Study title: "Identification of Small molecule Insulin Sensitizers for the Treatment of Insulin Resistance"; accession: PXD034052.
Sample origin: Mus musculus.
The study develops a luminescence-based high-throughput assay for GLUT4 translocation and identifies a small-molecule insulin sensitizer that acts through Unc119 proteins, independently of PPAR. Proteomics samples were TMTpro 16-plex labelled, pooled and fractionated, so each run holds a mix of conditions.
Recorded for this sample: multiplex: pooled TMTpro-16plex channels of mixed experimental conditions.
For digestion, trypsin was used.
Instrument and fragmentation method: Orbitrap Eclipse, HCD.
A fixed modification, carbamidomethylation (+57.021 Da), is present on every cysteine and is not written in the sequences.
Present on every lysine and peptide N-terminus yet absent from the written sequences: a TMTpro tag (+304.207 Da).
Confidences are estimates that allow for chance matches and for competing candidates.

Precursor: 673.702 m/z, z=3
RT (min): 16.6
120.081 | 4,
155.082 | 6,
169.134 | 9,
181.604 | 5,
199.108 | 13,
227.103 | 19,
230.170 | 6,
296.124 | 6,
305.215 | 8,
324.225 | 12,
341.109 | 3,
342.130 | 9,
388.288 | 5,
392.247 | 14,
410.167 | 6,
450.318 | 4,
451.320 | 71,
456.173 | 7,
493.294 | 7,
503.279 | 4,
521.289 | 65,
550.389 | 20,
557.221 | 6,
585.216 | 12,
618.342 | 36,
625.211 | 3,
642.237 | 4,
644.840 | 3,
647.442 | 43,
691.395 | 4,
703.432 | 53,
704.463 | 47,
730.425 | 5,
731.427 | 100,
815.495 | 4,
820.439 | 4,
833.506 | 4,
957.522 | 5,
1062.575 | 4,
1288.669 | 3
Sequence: SEPIPES[Formyl]NEGPVK
Chance of being right: 0.90
Elemental formula: C76[13C]14H145N17[15N]4O30; Matched intensity: 89%; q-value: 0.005; From protein: Protein disulfide-isomerase A3 (Pdia3, P27773); Residues: 367-379; Protein's organism: Mus musculus; Neutral mass: 2018.084 Da; Stretches of unproven order: P5-E6, S7-N8
Peak identities:
731.43  b4
451.32  y1
521.29  b2
703.43  a4
704.46  y4
647.44  y3
618.34  b3
550.39  y2
227.10  EP internal
392.25  b1
199.11  EP-CO internal
324.23  y3++
585.22  PES[Formyl]NE internal
342.13  PES[Formyl] internal
305.22  tag ion
456.17  PES[Formyl]N internal
493.29  a2
155.08  GP internal
957.52  b6
815.50  y5-H2O
503.28  b2-H2O
642.24  PES[Formyl]NEG internal
833.51  y5
1062.58  y7
1288.67  y9
644.84  y9++